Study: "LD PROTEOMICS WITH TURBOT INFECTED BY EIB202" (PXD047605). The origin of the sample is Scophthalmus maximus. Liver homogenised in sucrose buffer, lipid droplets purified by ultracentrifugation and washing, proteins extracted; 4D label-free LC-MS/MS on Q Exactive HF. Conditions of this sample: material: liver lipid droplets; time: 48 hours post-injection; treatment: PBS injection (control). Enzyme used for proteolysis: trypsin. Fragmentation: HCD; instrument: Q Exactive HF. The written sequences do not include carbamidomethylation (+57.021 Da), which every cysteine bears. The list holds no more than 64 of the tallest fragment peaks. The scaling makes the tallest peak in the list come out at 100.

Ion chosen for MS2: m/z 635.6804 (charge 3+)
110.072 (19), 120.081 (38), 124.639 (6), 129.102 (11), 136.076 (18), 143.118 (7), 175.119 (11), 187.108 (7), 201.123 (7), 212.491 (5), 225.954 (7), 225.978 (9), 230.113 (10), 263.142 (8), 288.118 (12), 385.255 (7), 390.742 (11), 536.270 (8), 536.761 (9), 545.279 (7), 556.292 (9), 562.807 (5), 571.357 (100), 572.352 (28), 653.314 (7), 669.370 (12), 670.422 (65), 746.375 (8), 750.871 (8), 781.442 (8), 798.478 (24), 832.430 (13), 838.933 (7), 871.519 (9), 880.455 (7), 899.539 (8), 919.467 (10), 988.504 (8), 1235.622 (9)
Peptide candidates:
1. LGFTHLYSSTQVSVRPL (very strong, 99%)
Chemical formula: C87H137N23O25 | Intensity explained: 71% | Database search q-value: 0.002 | Protein: Dolichyl-diphosphooligosaccharide--protein glycosyltransferase 48 kDa subunit (ddost, A0A2U9BYS6) | Residues: 407-423 | Species: Scophthalmus maximus | Peptide ends: one end was not made by the enzyme | Stretches of unproven order: L1-H5, S13-V14, P16-L17
Assignments: 110.072: immonium H; 120.081: immonium F; 136.076: immonium Y; 143.118: a2; 187.108: int VS; 230.113: int TQ; 385.255: y3; 390.742: y7-H2O²⁺; 545.279: b10-H2O²⁺; 556.292: b5; 571.357: y5; 669.370: b6; 670.422: y6; 781.442: y7-NH3; 798.478: y7; 832.430: b7; 838.933: b15²⁺; 899.539: y8; 919.467: b8; 988.504: b9-H2O; 1235.622: b11